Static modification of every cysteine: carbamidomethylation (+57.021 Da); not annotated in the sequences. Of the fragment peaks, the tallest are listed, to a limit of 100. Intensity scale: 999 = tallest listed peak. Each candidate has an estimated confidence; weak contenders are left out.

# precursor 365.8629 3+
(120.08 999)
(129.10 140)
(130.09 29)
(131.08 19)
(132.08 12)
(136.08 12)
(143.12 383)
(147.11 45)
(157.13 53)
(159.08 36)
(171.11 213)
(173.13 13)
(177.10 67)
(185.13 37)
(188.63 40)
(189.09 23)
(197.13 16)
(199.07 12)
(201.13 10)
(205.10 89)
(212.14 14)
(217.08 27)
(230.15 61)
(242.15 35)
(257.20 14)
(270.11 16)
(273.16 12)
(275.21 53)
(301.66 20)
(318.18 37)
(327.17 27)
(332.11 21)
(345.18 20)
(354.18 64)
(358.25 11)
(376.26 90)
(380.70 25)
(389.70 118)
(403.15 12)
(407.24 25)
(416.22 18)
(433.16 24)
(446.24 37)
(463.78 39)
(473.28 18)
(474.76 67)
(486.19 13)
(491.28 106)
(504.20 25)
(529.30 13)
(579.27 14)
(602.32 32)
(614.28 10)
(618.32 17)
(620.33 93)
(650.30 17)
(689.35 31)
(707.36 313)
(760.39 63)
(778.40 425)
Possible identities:
1) FGLASEDTKK | near certain, 99%
Mods: none | Explained intensity: 93% | Bonds covered: 9 of 9 | Protein's organism: Homo sapiens | Neutral mass: 1094.567 Da
Matched peaks: 120.08 is immonium F, 129.10 is y1-H2O, 130.09 is y1-NH3, 131.08 is internal AS-CO, 143.12 is internal GL-CO, 147.11 is y1, 157.13 is internal LA-CO, 159.08 is internal AS, 171.11 is internal GL, 177.10 is a2, 185.13 is internal LA, 188.63 is y3(2+), 189.09 is internal SE-CO, 199.07 is internal SE-H2O, 205.10 is b2, 212.14 is internal TK-H2O, 217.08 is internal SE, 230.15 is internal TK, 242.15 is internal GLA, 257.20 is y2-H2O, 275.21 is y2, 301.66 is y5-H2O(2+), 318.18 is b3, 332.11 is internal SED, 345.18 is y6-H2O(2+), 354.18 is y6(2+), 358.25 is y3-H2O, 376.26 is y3, 380.70 is y7-H2O(2+), 389.70 is y7(2+), 433.16 is internal SEDT, 446.24 is y8(2+), 473.28 is y4-H2O, 474.76 is y9(2+), 491.28 is y4, 602.32 is y5-H2O, 620.33 is y5, 689.35 is y6-H2O, 707.36 is y6, 760.39 is y7-H2O, 778.40 is y7

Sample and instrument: The sample is from Homo sapiens. The method of fragmentation was HCD.